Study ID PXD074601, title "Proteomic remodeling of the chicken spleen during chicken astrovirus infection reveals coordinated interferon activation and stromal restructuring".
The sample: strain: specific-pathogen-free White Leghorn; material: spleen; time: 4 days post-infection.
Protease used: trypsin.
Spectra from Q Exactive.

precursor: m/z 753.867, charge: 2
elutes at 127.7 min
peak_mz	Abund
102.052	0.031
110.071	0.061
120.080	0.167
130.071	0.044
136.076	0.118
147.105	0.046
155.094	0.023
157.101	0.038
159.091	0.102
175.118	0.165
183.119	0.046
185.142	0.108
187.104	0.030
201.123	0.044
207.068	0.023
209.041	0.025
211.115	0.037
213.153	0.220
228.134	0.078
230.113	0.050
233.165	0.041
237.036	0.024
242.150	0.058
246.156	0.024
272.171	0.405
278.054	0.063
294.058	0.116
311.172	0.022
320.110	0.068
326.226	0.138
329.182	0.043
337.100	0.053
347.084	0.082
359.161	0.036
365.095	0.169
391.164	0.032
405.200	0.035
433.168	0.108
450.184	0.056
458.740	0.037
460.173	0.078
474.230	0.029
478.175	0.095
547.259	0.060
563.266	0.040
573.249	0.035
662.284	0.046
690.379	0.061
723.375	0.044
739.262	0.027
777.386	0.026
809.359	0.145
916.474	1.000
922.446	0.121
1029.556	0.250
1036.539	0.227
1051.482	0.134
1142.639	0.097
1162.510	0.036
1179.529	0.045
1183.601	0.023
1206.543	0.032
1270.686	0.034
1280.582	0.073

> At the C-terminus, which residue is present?
Residue: arginine (R).

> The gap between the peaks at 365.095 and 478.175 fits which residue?
The gap comes to 113.080. The residue that fits is leucine or isoleucine (L/I), residue mass 113.084.

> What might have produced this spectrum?
1. SC[Methylthio]GALLPEVLSSER - 0.99

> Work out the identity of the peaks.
{"y_1": 175.118, "a_2": 209.041, "b_2": 237.036, "GAL internal": 242.150, "b_3": 294.058, "a_4": 337.100, "b_4-H2O": 347.084, "b_4": 365.095, "a_5": 450.184, "y_8²⁺": 458.740, "b_5-H2O": 460.173, "b_5": 478.175, "b_6-H2O": 573.249, "y_6": 690.379, "y_8": 916.474, "y_9": 1029.556, "y_10": 1142.639, "y_12": 1270.686}
Further peaks fit a co-eluting peptide: LNTQEIFDDWAR, charge 2, m/z 754.36; its peaks: b_2 228.134, y_2 246.156, b_3 329.182, y_4 547.259, y_5 662.284, y_6 809.359, y_7 922.446, y_8 1051.482, y_10 1280.582